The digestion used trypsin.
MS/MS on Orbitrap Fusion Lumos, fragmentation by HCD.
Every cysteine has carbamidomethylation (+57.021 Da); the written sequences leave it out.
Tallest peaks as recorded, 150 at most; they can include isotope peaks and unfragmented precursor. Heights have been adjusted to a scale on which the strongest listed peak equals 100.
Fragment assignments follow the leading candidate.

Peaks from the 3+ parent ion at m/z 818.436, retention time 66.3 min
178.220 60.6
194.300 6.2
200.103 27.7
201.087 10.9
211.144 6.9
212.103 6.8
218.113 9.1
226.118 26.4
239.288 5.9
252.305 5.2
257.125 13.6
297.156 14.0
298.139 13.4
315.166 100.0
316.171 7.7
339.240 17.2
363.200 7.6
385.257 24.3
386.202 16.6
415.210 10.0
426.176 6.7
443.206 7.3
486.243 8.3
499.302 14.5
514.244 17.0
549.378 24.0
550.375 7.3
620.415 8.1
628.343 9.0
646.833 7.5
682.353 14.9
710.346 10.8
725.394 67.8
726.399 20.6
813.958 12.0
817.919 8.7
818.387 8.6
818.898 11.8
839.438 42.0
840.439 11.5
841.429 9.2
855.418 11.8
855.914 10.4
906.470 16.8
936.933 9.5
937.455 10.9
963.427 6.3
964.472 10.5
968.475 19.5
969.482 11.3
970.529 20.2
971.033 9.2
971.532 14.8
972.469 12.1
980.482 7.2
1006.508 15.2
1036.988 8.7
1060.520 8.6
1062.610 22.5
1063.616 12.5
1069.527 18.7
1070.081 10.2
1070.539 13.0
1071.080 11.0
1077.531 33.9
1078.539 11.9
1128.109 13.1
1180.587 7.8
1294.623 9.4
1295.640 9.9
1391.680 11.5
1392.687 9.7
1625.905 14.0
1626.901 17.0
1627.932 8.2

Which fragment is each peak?
218.113 y2 +QA, 315.166 y3 +P, 386.202 y4 +A, 682.353 y7 +PAQ, 1294.623 y12, 1391.680 y13 +P, 200.103 b2 +AQ, 257.125 b3 +G, 443.206 b4 +W, 514.244 b5 +A, 1062.610 b10, 970.529 b18²⁺, 1070.081 b20²⁺ +QA, 201.087 y2-NH3, 297.156 y3-H2O, 298.139 y3-NH3, 426.176 b4-NH3, 415.210 a4, 486.243 a5, 339.240 internal PLK, 549.378 internal PLKPL, 710.346 internal PPSAK[+114.0429]D, 316.171 y3 iso1, 971.033 b18²⁺ iso1, 971.532 b18²⁺ iso2, 1063.616 b10 iso1, 1392.687 y13 iso1

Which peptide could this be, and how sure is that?
1. AQGWAPLKPLPPSAK[+114.0429]DPAQAPQA - probable, 95%

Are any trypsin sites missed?
The peptide contains none.

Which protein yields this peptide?
Copine-1 (CPNE1, Q99829), residues 515 to 537.

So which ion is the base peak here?
The peak at m/z 315.166 comes from y3, that is, the last 3 residues (PQA), charge 1+.

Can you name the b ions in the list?
b2, b3, b4, b5, b10, b18 and b20.